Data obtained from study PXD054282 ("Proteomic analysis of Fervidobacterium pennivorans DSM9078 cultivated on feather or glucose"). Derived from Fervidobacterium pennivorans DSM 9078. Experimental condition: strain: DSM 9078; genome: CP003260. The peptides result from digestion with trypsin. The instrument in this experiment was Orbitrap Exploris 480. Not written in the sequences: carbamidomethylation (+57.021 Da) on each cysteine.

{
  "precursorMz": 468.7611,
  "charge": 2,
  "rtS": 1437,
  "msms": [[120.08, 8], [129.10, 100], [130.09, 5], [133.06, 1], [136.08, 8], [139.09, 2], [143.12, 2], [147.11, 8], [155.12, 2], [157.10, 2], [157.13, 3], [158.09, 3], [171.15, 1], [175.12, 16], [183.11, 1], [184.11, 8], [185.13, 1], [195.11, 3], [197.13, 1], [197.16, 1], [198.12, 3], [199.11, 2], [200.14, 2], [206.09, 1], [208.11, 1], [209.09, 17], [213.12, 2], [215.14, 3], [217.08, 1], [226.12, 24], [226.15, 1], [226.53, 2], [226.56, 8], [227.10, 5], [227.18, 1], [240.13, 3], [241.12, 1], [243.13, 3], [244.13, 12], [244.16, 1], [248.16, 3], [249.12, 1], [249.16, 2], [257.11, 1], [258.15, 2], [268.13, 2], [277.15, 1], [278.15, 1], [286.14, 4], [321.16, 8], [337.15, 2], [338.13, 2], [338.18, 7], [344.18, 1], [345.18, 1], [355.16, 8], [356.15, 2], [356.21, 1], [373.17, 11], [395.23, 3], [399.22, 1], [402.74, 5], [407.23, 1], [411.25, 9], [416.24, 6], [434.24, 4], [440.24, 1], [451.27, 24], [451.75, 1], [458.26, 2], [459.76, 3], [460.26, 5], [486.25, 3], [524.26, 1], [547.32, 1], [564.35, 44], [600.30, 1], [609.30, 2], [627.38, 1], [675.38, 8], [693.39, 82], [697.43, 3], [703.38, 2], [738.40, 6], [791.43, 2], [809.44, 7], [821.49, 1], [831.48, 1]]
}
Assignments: y1 175.12, y2 338.18, y3 451.27, y4 564.35, y5 693.39, y6 821.49, y6++ 411.25, b2 244.13, b3 373.17, b4 486.25, y1-NH3 158.09, y2-NH3 321.16, y3-NH3 434.24, y4-NH3 547.32, y5-H2O 675.38, y6-NH3++ 402.74, b2-H2O 226.12, b2-NH3 227.10, b3-H2O 355.16, b3-NH3 356.15, a3 345.18, a4 458.26, precursor-H2O++ 459.76, EI-CO internal 215.14, IL internal 227.18, KE-H2O internal 240.13, EI internal 243.13, LY-CO internal 249.16, KE internal 258.15, LY internal 277.15, immonium Y 136.08
Top candidate: DKEILYR
Reliability: 99%
Mods: none | Elemental formula: C42H69N11O13 | Monoisotopic mass: 935.5076 Da | Precursor mass error: +0.0 ppm | Intensity explained: 55% | Bonds covered: 6 of 6 | Source protein: Lysine--tRNA ligase (lysS, H9UDF1) | Organism: Fervidobacterium pennivorans | Neutral mass: 935.508 Da
Likely co-fragmented peptide: KATLEFTK, 2+, precursor 469.27. Ions: y1 147.11, b2 200.14, y2 248.16, y3 395.23, y6 738.40, b7 791.43, y7 809.44